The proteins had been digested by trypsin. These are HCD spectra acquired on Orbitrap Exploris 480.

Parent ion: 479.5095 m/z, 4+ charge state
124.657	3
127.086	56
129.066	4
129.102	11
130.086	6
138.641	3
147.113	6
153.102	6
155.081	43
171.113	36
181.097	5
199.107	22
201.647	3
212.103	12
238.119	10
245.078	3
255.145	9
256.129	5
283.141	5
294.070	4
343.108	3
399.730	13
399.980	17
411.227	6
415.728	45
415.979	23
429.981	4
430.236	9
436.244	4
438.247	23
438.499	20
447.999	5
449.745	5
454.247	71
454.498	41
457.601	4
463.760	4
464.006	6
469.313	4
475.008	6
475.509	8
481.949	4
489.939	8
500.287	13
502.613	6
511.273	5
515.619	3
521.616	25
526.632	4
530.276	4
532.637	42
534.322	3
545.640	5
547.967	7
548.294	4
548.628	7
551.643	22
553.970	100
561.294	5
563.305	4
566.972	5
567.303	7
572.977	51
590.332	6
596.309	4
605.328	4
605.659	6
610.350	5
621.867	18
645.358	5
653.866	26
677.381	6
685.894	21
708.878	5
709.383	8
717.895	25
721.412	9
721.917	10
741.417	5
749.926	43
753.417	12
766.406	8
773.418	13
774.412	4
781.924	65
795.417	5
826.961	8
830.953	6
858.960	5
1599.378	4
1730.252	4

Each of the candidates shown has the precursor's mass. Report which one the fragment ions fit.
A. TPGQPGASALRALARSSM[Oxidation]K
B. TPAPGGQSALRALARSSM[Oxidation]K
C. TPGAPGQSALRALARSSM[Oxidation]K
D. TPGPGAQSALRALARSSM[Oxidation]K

Pick D, TPGPGAQSALRALARSSM[Oxidation]K. Matched b and y fragment ions: 11 for A, 9 for B, 11 for C and 15 for D.

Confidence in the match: very high
What each peak is:
y16+++ 553.970
y18++++ 454.247
y15++ 781.924
y17+++ 572.977
y16++++ 415.728
y15-CH4SO++ 749.926
y18++++ iso1 454.498
a2 171.113
y12++ 653.866
y13++ 717.895
y15+++ 521.616
y16++++ iso1 415.979
b2 199.107
y13-CH4SO++ 685.894
y12-CH4SO++ 621.867
y15-NH3++ 773.418
internal GPG 212.103
y14++ 753.417
y1-H2O 129.102
b3-H2O 238.119
y14-CH4SO++ iso1 721.917
y14-CH4SO++ 721.412
y17-CH4SO++ 826.961
y13-NH3++ 709.383
y1 147.113
y18+++ iso1 605.659
parent-H2O++++ 475.008
y1-NH3 130.086
y14+++ 502.613
y11++ 610.350
b3 256.129
y17++ 858.960
y12-NH3++ 645.358
internal GPGA 283.141
b2-H2O 181.097
y17++++ 429.981
y18+++ 605.328
y12+++ 436.244